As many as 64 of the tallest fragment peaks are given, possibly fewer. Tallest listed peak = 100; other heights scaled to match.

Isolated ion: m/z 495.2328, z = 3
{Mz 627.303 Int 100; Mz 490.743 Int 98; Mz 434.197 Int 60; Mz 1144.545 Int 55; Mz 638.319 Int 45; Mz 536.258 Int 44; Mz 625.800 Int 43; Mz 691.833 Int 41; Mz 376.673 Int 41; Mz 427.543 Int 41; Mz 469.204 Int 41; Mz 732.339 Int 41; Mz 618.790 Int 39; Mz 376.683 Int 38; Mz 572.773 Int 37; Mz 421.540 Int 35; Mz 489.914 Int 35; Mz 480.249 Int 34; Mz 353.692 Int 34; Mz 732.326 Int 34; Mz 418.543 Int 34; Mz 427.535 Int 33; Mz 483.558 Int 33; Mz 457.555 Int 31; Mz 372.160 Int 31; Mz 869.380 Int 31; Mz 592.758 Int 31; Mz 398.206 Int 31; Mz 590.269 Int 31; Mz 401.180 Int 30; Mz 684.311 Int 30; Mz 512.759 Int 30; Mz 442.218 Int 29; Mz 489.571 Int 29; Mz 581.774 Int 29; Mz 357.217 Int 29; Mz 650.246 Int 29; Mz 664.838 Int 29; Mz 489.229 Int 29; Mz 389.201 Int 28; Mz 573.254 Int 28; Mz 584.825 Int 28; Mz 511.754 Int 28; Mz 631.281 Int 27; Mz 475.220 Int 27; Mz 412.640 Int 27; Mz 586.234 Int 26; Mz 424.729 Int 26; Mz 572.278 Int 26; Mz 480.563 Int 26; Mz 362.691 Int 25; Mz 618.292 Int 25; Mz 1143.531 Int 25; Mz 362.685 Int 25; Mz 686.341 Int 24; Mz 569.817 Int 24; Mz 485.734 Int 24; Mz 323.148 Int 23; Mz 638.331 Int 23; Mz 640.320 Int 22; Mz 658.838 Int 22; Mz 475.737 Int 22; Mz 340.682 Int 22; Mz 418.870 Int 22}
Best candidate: TEDRLHDLYHAN
Confidence: 99%
Mass error: -5.8 ppm
Bonds covered: 7 of 11
Organism: Candidatus Lokiarchaeum
Order not fixed by the main ion series: D3-L5, H10-N12
Fragment ions:
{Mz 627.303 Int 100 y10 2+; Mz 490.743 Int 98 b8 2+; Mz 434.197 Int 60 b7 2+; Mz 1144.545 Int 55 none; Mz 638.319 Int 45 none; Mz 536.258 Int 44 none; Mz 625.800 Int 43 none; Mz 691.833 Int 41 y11 2+; Mz 376.673 Int 41 none; Mz 427.543 Int 41 none; Mz 469.204 Int 41 none; Mz 732.339 Int 41 none; Mz 618.790 Int 39 y10-NH3 2+; Mz 376.683 Int 38 b6 2+; Mz 572.773 Int 37 none; Mz 421.540 Int 35 none; Mz 489.914 Int 35 none; Mz 480.249 Int 34 none; Mz 353.692 Int 34 none; Mz 732.326 Int 34 y6; Mz 418.543 Int 34 none; Mz 427.535 Int 33 none; Mz 483.558 Int 33 none; Mz 457.555 Int 31 none; Mz 372.160 Int 31 none; Mz 869.380 Int 31 y7; Mz 592.758 Int 31 none; Mz 398.206 Int 31 none; Mz 590.269 Int 31 none; Mz 401.180 Int 30 none; Mz 684.311 Int 30 none; Mz 512.759 Int 30 none; Mz 442.218 Int 29 none; Mz 489.571 Int 29 none; Mz 581.774 Int 29 none; Mz 357.217 Int 29 none; Mz 650.246 Int 29 none; Mz 664.838 Int 29 none; Mz 489.229 Int 29 precursor-H2O 3+; Mz 389.201 Int 28 none; Mz 573.254 Int 28 none; Mz 584.825 Int 28 none; Mz 511.754 Int 28 none; Mz 631.281 Int 27 none; Mz 475.220 Int 27 none; Mz 412.640 Int 27 none; Mz 586.234 Int 26 none; Mz 424.729 Int 26 none; Mz 572.278 Int 26 b9 2+; Mz 480.563 Int 26 none; Mz 362.691 Int 25 none; Mz 618.292 Int 25 y10-H2O 2+; Mz 1143.531 Int 25 b9; Mz 362.685 Int 25 none; Mz 686.341 Int 24 none; Mz 569.817 Int 24 none; Mz 485.734 Int 24 none; Mz 323.148 Int 23 none; Mz 638.331 Int 23 none; Mz 640.320 Int 22 none; Mz 658.838 Int 22 none; Mz 475.737 Int 22 none; Mz 340.682 Int 22 none; Mz 418.870 Int 22 none}

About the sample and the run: The sample originates from Candidatus Lokiarchaeum ossiferum. Sample conditions: material: formaldehyde-crosslinked cell lysate; treatment: IgG beads (control); extract: immunoprecipitation, on-bead digest. Proteolysis was carried out with trypsin. Tandem mass spectra were obtained on timsTOF HT.